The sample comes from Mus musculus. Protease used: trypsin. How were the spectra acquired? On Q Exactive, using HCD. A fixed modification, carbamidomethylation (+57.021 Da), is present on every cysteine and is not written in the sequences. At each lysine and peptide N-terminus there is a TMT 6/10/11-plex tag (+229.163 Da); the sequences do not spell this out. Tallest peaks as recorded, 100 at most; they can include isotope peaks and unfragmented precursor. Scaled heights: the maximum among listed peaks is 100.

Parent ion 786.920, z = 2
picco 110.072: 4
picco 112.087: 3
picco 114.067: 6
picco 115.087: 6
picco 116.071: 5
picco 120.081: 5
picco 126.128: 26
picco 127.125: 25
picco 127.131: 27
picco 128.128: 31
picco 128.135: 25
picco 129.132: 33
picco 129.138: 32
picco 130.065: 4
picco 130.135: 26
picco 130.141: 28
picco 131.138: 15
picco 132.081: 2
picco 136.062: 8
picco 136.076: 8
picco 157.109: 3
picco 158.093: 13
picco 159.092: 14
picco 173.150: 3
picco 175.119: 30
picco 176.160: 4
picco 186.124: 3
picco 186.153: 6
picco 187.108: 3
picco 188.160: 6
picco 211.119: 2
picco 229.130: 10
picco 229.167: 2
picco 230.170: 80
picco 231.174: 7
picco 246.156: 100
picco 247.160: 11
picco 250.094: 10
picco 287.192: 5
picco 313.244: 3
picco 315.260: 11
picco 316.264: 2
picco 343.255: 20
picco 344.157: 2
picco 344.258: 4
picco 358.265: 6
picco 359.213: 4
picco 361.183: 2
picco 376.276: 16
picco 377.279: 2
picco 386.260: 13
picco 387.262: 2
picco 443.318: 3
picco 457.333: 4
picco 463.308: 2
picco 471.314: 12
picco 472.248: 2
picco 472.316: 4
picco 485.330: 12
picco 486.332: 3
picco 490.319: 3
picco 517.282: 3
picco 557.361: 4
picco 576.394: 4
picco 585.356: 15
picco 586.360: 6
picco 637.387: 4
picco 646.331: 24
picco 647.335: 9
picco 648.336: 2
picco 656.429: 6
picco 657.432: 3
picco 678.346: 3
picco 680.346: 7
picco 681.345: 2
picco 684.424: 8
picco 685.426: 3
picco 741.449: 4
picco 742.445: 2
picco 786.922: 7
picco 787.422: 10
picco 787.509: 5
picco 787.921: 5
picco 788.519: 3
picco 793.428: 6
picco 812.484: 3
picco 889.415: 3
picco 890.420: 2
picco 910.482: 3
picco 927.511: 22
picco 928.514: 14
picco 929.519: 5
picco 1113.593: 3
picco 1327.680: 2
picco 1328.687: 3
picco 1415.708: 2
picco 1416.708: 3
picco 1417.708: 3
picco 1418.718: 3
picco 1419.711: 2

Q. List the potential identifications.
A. LQNVGADWVN(+0.98)AR, probability 0.99

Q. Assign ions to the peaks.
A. imm R-NH3 (112.087), tag reporter (126.128), tag reporter (127.125), tag reporter (127.131), tag reporter (128.128), tag reporter (128.135), tag reporter (129.132), tag reporter (129.138), tag reporter (130.135), tag reporter (130.141), tag reporter (131.138), y1-H2O (157.109), y1-NH3 (158.093), imm W (159.092), y1 (175.119), y2-NH3 (229.130), tag ion (230.170), tag ion isotope (231.174), y2 (246.156), y2 isotope (247.160), a1 (315.260), a1 isotope (316.264), b1 (343.255), y3-NH3 (344.157), b1 isotope (344.258), y3 (361.183), a2 (443.318), b2 (471.314), b2 isotope (472.316), a3 (557.361), b3 (585.356), b3 isotope (586.360), y5 (646.331), y5 isotope (647.335), y5 2nd isotope (648.336), a4 (656.429), a4 isotope (657.432), b4 (684.424), b4 isotope (685.426), b5 (741.449), parent^2 (786.922), parent^2 isotope (787.422), parent^2 2nd isotope (787.921), b6 (812.484), y8 (889.415), y8 isotope (890.420), b7-NH3 (910.482), b7 (927.511), b7 isotope (928.514), b7 2nd isotope (929.519), b8 (1113.593), b10 (1327.680), b10 isotope (1328.687)

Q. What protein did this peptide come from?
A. Starch-binding domain-containing protein 1 (Stbd1, Q8C7E7), residues 102 to 113.

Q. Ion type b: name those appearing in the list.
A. b1, b2, b3, b4, b5, b6, b7, b8 and b10.